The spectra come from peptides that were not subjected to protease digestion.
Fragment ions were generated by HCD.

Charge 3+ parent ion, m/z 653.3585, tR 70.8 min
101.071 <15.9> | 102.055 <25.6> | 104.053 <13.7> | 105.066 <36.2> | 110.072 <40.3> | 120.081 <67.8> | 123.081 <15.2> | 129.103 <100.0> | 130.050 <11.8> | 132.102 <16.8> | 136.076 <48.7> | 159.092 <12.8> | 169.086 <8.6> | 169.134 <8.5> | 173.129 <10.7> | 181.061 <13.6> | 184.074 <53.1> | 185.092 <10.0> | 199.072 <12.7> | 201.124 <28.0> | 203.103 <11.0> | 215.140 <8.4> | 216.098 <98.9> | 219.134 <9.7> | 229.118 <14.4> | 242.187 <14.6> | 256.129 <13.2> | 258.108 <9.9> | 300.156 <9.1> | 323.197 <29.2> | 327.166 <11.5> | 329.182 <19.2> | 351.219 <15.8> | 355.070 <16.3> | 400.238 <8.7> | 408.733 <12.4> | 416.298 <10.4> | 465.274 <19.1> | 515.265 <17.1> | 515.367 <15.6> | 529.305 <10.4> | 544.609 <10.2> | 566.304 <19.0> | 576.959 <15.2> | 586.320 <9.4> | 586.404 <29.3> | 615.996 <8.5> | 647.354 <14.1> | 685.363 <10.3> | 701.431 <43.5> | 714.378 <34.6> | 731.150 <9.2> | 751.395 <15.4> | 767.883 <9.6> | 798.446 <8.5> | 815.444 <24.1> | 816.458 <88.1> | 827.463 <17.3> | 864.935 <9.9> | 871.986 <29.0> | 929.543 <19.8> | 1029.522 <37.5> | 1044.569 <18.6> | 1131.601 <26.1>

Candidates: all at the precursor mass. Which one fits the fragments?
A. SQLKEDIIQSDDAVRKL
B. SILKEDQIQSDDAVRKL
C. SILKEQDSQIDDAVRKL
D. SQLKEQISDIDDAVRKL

Result: D, SQLKEQISDIDDAVRKL.

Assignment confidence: 0.99
Explained peaks: 101.071 imm Q, 102.055 imm E, 132.102 y_1, 173.129 int IS-CO, 199.072 b_2-NH3, 201.124 int IS, 216.098 b_2, 229.118 int DI, 242.187 y_2-H2O, 258.108 int EQ, 329.182 b_3, 351.219 y_6 2+, 408.733 y_7 2+, 416.298 y_3, 465.274 y_8 2+, 515.265 b_9 2+, 515.367 y_4, 566.304 y_10 2+, 586.320 b_5, 586.404 y_5, 647.354 p-H2O 3+, 701.431 y_6, 714.378 b_6, 751.395 y_13 2+, 798.446 y_7-H2O, 815.444 y_14 2+, 816.458 y_7, 827.463 b_7, 871.986 y_15 2+, 929.543 y_8, 1029.522 b_9, 1044.569 y_9, 1131.601 y_10